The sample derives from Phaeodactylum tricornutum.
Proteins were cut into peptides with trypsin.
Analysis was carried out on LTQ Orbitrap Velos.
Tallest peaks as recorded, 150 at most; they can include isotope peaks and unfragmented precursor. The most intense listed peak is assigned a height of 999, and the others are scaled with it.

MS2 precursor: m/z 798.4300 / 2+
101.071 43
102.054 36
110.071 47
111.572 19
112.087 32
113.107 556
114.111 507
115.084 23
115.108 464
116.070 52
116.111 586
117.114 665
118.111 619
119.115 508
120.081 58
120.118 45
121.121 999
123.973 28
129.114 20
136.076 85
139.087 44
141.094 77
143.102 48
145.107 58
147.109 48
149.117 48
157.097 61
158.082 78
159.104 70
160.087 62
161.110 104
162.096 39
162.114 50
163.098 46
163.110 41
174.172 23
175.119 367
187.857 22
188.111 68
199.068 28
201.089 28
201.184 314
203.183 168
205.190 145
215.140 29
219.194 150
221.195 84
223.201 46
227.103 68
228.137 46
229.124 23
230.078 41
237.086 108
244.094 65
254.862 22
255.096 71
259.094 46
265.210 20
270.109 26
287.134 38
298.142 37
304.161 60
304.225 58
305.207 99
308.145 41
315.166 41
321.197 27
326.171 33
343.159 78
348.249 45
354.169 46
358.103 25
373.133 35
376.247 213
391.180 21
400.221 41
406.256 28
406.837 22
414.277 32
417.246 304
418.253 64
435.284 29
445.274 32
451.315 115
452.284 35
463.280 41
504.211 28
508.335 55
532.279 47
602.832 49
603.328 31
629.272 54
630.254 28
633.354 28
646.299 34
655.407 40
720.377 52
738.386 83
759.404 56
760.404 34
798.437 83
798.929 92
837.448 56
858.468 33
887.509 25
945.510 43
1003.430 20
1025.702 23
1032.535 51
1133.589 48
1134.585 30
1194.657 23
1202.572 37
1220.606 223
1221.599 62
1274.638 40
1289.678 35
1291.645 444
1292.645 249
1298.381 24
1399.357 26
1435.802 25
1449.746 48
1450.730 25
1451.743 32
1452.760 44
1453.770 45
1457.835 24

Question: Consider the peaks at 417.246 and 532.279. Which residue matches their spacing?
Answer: Difference 115.033, in line with aspartate (D) (residue mass 115.027).

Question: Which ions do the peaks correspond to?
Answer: 175.12 [y1] | 304.16 [y2] | 417.25 [y3] | 532.28 [y4] | 759.40 [y6] | 858.47 [y7] | 945.51 [y8] | 1032.54 [y9] | 1133.59 [y10] | 1220.61 [y11] | 376.25 [b1] | 463.28 [b2] | 738.39 [b5] | 837.45 [b6] | 287.13 [y2-NH3] | 400.22 [y3-NH3] | 445.27 [b2-H2O] | 633.35 [b4-H2O] | 720.38 [b5-H2O] | 348.25 [a1] | 435.28 [a2] | 343.16 [internal-LND] | 102.05 [immonium E] | 112.09 [immonium R-NH3] | 129.11 [immonium R] | 113.11 [tag reporter] | 114.11 [tag reporter] | 115.11 [tag reporter] | 116.11 [tag reporter] | 117.11 [tag reporter] | 118.11 [tag reporter] | 119.12 [tag reporter] | 120.12 [tag reporter] | 121.12 [tag reporter] | 418.25 [y3 isotope] | 760.40 [y6 isotope] | 1134.59 [y10 isotope] | 1221.60 [y11 isotope]

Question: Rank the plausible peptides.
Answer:
1) (+304.21)-ASTSSVLNDLER 99%

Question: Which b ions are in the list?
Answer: b1, b2, b5 and b6.